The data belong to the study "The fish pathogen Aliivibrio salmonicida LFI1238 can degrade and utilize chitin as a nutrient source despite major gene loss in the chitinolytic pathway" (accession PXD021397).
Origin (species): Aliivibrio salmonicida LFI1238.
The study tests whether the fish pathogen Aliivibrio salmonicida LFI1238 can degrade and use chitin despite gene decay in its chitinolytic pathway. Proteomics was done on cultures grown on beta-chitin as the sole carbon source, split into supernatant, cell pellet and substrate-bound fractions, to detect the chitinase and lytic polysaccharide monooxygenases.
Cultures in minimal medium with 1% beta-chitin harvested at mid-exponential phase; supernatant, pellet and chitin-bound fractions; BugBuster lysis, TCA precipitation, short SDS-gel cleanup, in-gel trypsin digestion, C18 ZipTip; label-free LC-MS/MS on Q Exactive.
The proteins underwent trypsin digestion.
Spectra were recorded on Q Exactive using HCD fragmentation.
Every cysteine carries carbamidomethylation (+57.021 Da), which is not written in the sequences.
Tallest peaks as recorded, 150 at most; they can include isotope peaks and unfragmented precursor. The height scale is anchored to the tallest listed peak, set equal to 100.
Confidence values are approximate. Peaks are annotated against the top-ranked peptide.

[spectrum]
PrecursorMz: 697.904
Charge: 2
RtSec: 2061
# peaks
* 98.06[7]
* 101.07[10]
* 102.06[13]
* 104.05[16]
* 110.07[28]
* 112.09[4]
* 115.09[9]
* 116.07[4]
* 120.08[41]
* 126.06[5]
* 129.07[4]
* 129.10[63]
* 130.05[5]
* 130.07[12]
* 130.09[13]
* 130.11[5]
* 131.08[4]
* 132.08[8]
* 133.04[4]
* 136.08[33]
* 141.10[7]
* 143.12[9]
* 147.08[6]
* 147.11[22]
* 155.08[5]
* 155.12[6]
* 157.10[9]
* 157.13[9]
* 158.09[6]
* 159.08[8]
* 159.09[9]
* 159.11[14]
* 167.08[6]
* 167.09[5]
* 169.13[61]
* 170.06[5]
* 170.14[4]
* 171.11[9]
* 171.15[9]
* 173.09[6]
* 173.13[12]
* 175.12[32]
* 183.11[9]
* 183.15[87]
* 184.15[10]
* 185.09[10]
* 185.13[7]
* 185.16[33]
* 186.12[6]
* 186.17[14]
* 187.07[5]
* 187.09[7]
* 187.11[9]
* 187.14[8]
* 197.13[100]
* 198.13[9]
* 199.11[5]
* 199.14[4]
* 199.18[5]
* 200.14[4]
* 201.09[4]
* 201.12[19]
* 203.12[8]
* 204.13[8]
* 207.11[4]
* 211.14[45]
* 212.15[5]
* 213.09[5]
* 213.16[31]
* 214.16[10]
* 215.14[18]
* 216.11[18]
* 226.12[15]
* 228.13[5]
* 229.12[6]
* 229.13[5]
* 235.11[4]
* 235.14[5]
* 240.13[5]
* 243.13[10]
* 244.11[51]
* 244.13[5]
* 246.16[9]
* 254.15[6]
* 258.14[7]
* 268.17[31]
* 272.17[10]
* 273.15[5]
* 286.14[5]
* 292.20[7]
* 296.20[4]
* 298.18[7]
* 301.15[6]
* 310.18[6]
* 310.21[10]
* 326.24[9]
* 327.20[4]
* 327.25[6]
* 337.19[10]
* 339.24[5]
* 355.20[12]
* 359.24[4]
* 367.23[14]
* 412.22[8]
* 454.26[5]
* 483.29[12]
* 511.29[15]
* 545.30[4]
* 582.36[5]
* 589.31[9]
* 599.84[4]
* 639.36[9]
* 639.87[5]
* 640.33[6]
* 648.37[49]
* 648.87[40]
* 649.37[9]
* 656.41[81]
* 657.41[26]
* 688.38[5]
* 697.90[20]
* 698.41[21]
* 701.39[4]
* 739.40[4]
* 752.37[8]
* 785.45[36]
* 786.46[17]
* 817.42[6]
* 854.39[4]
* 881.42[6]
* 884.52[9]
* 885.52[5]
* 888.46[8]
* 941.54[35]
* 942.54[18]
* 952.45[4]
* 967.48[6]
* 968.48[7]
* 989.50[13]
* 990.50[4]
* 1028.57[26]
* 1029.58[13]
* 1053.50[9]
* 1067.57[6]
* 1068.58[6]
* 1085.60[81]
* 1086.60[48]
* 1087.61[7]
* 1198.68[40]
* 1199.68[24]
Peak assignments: 175.12 -> y1 +R | 246.16 -> y2 +A | 359.24 -> y3 +I | 656.41 -> y6 +PSL | 785.45 -> y7 +E | 884.52 -> y8 +V | 941.54 -> y9 +G | 1028.57 -> y10 +S | 1085.60 -> y11 +G | 1198.68 -> y12 +L | 599.84 -> y12(2+) | 648.37 -> y13(2+) +P | 197.13 -> b2 +VP | 310.21 -> b3 +L | 367.23 -> b4 +G | 454.26 -> b5 +S | 511.29 -> b6 +G | 739.40 -> b8 +VE | 158.09 -> y1-NH3 | 229.13 -> y2-NH3 | 639.36 -> y13-H2O(2+) | 292.20 -> b3-H2O | 169.13 -> a2 | 339.24 -> a4 | 483.29 -> a6 | 697.90 -> precursor(2+) | 226.12 -> int(SGV-H2O) | 240.13 -> int(LGS-H2O) | 244.13 -> int(SGV) | 258.14 -> int(LGS) | 268.17 -> int(PLG) | 286.14 -> int(GVE) | 298.18 -> int(PSL) | 301.15 -> int(GSGV) | 355.20 -> int(PLGS) | 412.22 -> int(PLGSG) | 102.06 -> imm E | 112.09 -> imm R-NH3 | 170.14 -> a2 isotope | 198.13 -> b2 isotope | 639.87 -> y13-H2O(2+) isotope | 648.87 -> y13(2+) isotope | 649.37 -> y13(2+) 2nd isotope | 657.41 -> y6 isotope | 698.41 -> precursor(2+) isotope | 786.46 -> y7 isotope | 885.52 -> y8 isotope | 942.54 -> y9 isotope | 1029.58 -> y10 isotope | 1086.60 -> y11 isotope | 1087.61 -> y11 2nd isotope | 1199.68 -> y12 isotope
Ranking:
1. VPLGSGVEPSLIAR: 0.99
PTMs: none; Theoretical neutral mass: 1393.7929 Da; Share of listed intensity explained: 49%; Bonds covered: 11 of 13; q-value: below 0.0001; Source protein: ATP-dependent zinc metalloprotease FtsH (hflB, B6END6); Location: 339-352; Organism: Aliivibrio salmonicida; Measured neutral mass: 1393.793 Da; Order not fixed by the main ion series: P9-L11